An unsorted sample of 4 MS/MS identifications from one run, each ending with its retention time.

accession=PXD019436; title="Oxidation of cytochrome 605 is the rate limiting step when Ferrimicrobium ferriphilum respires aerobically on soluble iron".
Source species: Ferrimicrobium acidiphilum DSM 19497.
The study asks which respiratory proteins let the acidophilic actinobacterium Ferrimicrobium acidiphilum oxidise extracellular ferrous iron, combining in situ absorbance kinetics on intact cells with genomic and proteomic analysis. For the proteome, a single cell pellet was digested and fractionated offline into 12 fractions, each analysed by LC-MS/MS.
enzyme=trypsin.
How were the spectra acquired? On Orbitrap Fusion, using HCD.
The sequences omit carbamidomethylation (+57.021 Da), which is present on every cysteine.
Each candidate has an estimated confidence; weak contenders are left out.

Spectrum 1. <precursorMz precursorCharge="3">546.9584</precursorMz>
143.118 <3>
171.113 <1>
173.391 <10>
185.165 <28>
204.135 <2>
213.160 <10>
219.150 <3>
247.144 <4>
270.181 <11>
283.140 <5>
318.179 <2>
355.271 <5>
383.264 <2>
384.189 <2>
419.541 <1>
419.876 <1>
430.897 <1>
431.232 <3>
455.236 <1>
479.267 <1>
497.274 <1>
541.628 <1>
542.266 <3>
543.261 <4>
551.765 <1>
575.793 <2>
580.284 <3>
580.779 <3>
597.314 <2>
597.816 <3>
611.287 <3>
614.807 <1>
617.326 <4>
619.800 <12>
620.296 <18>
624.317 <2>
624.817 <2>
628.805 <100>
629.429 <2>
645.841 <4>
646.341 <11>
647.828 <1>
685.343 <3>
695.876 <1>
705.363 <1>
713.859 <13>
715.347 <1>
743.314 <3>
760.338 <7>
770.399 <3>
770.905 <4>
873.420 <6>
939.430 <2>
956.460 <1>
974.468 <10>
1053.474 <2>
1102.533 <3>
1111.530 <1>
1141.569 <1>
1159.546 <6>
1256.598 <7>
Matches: {"VIGLPGQTIW[Dioxidation]SHNGK": 0.90}
Ion assignments: {"y11++": 628.81, "a2+": 185.17, "y11-NH3++": 620.30, "y13++": 713.86, "y11-H2O++": 619.80, "b3+": 270.18, "y8+": 974.47, "b2+": 213.16, "y6+": 760.34, "y11+": 1256.60, "y10+": 1159.55, "y7+": 873.42, "int PGQ": 283.14, "a4+": 355.27, "y9-NH3++": 543.26, "y14++ M+1": 770.91, "y12++": 685.34, "y5+": 542.27, "y14++": 770.40, "int IG-CO": 143.12, "y10++": 580.28, "y9+": 1102.53, "y6-NH3+": 743.31, "y3+": 318.18, "b4+": 383.26, "y2+": 204.14, "int PGQT": 384.19, "y8-H2O+": 956.46, "y9++": 551.77, "int IG": 171.11, "y4+": 455.24, "int PGQTI": 497.27}
Eluted at 32.6 min

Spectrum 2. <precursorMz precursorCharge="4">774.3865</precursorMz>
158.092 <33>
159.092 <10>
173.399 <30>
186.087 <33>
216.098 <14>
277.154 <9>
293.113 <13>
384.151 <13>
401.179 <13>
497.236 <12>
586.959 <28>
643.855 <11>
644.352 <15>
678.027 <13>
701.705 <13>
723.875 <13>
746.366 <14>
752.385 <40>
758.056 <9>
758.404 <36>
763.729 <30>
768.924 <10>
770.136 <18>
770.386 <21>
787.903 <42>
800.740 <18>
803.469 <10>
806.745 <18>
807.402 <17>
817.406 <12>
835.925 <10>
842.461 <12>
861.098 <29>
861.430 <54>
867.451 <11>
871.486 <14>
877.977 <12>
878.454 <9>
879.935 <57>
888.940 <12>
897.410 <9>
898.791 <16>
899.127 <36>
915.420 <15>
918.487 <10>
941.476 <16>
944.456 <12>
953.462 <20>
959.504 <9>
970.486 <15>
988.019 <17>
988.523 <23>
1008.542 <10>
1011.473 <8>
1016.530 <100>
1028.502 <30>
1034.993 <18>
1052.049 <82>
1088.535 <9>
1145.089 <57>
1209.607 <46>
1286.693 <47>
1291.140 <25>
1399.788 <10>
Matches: {"NASGALYEWAGGYAFHLPTVADAGKIEASK": 0.99}
Ion assignments: {"y20++": 1016.53, "y21++": 1052.05, "y22++": 1145.09, "y24+++ M+1": 861.43, "y13+": 1286.69, "y23++": 1209.61, "y25+++ M+1": 899.13, "a2+": 158.09, "b2+": 186.09, "y22+++": 763.73, "y24+++": 861.10, "y24++": 1291.14, "y19++ M+1": 988.52, "precursor-NH3++++ M+1": 770.39, "b18++": 953.46, "y23+++": 806.75, "precursor-NH3++++": 770.14, "y19++": 988.02, "y25+++": 898.79, "y27+++": 941.48, "y28+++": 970.49, "y13++ M+1": 644.35, "int ASG": 216.10, "b5+": 401.18, "int YE": 293.11, "y20+++": 678.03, "y21+++": 701.71, "b5-NH3+": 384.15, "y17++": 877.98, "b18-H2O++": 944.46, "y16++": 842.46, "b6-NH3+": 497.24, "y13++": 643.86, "y14+": 1399.79, "y8+": 803.47, "y9+": 918.49, "immonium W": 159.09, "y15++": 768.92, "y18++": 959.50, "int LY": 277.15}
Eluted at 42.4 min

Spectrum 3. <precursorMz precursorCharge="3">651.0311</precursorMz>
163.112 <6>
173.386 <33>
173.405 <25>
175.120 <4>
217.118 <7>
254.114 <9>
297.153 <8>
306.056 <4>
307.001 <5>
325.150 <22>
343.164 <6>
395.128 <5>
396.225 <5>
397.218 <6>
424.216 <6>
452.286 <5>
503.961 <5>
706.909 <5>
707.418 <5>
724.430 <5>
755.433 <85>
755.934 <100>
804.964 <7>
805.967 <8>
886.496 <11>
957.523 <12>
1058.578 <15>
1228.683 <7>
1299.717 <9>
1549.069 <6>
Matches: {"EAAAVPLAGLTAYQALVHR": 0.99}
Ion assignments: {"y14++ M+1": 755.93, "y14++": 755.43, "b4-H2O+": 325.15, "y9+": 1058.58, "y8+": 957.52, "y7+": 886.50, "y12+": 1299.72, "b3-H2O+": 254.11, "y15++": 804.96, "y11+": 1228.68, "b4+": 343.16, "b5-H2O+": 424.22, "int PLAGL": 452.29, "y13++": 706.91, "y1+": 175.12}
Eluted at 41.4 min

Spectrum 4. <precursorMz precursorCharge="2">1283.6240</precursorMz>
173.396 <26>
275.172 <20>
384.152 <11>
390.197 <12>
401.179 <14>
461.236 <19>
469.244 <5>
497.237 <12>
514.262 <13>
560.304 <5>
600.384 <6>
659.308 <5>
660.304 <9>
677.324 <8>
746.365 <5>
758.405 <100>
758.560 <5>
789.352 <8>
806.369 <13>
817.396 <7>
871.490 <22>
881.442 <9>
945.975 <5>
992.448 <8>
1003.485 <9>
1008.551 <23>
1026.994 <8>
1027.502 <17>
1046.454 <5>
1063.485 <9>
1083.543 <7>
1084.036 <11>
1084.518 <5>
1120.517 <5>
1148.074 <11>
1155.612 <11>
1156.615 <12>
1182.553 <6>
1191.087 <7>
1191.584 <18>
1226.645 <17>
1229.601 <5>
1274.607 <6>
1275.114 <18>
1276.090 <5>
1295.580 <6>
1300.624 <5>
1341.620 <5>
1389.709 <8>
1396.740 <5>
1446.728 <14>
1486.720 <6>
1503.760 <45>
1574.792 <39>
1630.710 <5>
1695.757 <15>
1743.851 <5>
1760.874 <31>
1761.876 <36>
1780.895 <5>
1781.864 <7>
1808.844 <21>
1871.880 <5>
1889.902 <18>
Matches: {"NASGALYEWAGGYAFHLPTVADAGK": 0.99}
Ion assignments: {"y8+": 758.41, "y15+": 1503.76, "y16+": 1574.79, "y17+ M+1": 1761.88, "y17+": 1760.87, "y10+": 1008.55, "y9+": 871.49, "b17+": 1808.84, "y3+": 275.17, "y5+": 461.24, "y18+": 1889.90, "precursor-NH3++": 1275.11, "y23++ M+1": 1191.58, "y12+": 1226.65, "y19++ M+1": 1027.50, "b16+": 1695.76, "y14+": 1446.73, "b5+": 401.18, "b8+": 806.37, "b6+": 514.26, "y11+ M+1": 1156.62, "b6-NH3+": 497.24, "y4+": 390.20, "b5-NH3+": 384.15, "y11+": 1155.61, "y20++ M+1": 1084.04, "b7-NH3+": 660.30, "b10+": 1063.49, "b7+": 677.32, "y19++": 1026.99, "y13+": 1389.71, "b9+": 992.45, "y23++": 1191.09, "y20++": 1083.54, "y15-NH3+": 1486.72, "precursor-H2O++": 1274.61, "b10-NH3+": 1046.45, "b7-H2O+": 659.31, "y17-NH3+": 1743.85, "b11+": 1120.52, "y6+": 560.30}
Eluted at 43.4 min